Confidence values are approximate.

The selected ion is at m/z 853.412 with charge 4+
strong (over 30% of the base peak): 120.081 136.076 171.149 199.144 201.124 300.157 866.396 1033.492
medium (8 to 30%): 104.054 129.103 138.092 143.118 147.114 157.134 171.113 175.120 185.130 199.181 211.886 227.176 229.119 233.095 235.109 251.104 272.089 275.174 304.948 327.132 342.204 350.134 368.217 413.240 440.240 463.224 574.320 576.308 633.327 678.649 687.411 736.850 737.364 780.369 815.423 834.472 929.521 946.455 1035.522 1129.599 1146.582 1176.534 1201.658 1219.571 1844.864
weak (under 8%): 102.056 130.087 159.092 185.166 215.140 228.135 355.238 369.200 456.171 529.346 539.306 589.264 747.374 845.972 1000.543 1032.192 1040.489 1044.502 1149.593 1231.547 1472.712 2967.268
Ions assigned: 175.120: y1, 369.200: y3, 440.240: y4, 539.306: y5, 815.423: y7, 946.455: y8, 1033.492: y9, 1146.582: y10, 1472.712: y13, 736.850: y13^2, 780.369: y14^2, 866.396: y16^2, 1844.864: y17, 185.130: b2, 300.157: b3, 413.240: b4, 576.308: b5, 633.327: b6, 1219.571: b11, 157.134: a2, 143.118: internal GI-28, 171.113: internal GI, 201.124: internal LS, 228.135: internal VAG, 229.119: internal DI, 235.109: internal YA, 327.132: internal PND, 463.224: internal ADIY, 102.056: immonium E, 104.054: immonium M, 120.081: immonium F, 136.076: immonium Y
Shortlist:
- LADIYGIETQDIYAIGDSPNDLSMFEVAGHR | about even
- LADLYGIETQDIYAIGDSPNDLSMFEVAGHR | about even
These differ only by I and L, which have the same mass.

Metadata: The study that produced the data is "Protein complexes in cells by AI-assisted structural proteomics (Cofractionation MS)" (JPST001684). organism=Bacillus subtilis subsp. subtilis str. 168. Experimental condition: strain: 168. The protein sample was treated with trypsin for digestion. The instrument was Q Exactive.